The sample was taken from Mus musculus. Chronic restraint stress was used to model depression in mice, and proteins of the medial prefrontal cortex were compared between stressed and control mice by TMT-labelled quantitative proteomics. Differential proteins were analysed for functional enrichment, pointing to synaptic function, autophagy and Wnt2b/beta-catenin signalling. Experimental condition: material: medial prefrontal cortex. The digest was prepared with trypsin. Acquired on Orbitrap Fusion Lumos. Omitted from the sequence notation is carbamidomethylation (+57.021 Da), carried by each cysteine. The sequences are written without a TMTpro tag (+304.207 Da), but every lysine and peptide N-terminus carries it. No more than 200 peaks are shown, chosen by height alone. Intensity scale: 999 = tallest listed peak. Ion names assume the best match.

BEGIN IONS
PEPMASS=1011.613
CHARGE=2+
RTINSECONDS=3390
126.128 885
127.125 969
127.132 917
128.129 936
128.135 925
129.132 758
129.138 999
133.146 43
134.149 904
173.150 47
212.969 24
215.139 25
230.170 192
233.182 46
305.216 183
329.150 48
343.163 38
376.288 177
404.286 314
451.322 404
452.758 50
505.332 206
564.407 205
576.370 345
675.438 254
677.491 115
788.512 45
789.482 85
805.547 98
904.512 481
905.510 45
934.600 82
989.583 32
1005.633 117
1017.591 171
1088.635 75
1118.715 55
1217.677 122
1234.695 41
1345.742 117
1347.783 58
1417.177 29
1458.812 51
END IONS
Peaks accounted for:
451.322	y1
564.407	y2
677.491	y3
805.547	y4
934.600	y5
1005.633	y6
1118.715	y7
1347.783	y9
404.286	b1
505.332	b2
576.370	b3
675.438	b4
789.482	b5
904.512	b6
1017.591	b7
1088.635	b8
1217.677	b9
1345.742	b10
1458.812	b11
376.288	a1
329.150	internal-VND
343.163	internal-NDI
305.216	cleaved tag
126.128	reporter ion
127.125	reporter ion
127.132	reporter ion
128.129	reporter ion
128.135	reporter ion
129.132	reporter ion
129.138	reporter ion
133.146	reporter ion
134.149	reporter ion
905.510	b6 M+1
Putative peptide: VTAVNDIAEQLLK [99%]
Formula: C78[13C]14H158N18[15N]4O27
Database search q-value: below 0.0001
Protein: Spectrin beta chain (Sptbn2, Q68FG2)
Position in protein: 908-920
Organism: Mus musculus
Residues whose order the peaks leave open: none